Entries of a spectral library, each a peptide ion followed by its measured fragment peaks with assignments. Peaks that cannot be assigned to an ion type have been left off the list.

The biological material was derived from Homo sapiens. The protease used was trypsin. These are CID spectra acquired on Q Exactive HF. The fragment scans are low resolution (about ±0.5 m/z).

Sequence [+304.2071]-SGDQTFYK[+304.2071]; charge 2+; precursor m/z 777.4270
392.3 [9] "b1"; 451.3 [44] "y1"; 564.3 [100] "b3"; 565.4 [9] "b3 isotope"
614.3 [50] "y2"; 615.3 [11] "y2 isotope"; 692.3 [26] "b4"; 744.5 [17] "y3-NH3"
761.4 [35] "y3"; 762.4 [9] "y3 isotope"; 768.5 [63] "precursor-H2O²⁺"; 793.3 [14] "b5"
862.5 [18] "y4"; 912.4 [7] "a6"; 922.5 [7] "b6-H2O"; 940.4 [32] "b6"
972.5 [12] "y5-H2O"; 973.5 [30] "y5-NH3"; 974.6 [7] "y5-NH3 isotope"; 990.5 [66] "y5"
991.6 [11] "y5 isotope"; 1075.5 [7] "a7"; 1087.6 [11] "y6-H2O"; 1103.5 [39] "b7"
1104.5 [8] "b7 isotope"; 1162.6 [17] "y7"
Assignment confidence: 99%

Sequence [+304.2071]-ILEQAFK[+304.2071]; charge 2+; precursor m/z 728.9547
390.3 [20] "a1"; 418.4 [80] "b1"; 451.3 [67] "y1"; 531.4 [29] "b2"
598.4 [66] "y2"; 660.3 [61] "b3"; 669.4 [45] "y3"; 720.0 [82] "precursor-H2O²⁺"
780.3 [16] "y4-NH3"; 788.4 [32] "b4"; 797.4 [33] "y4"; 859.4 [49] "b5"
926.4 [30] "y5"; 927.4 [15] "y5 isotope"; 1006.6 [46] "b6"; 1039.6 [100] "y6"
1040.6 [23] "y6 isotope"
Assignment confidence: 99%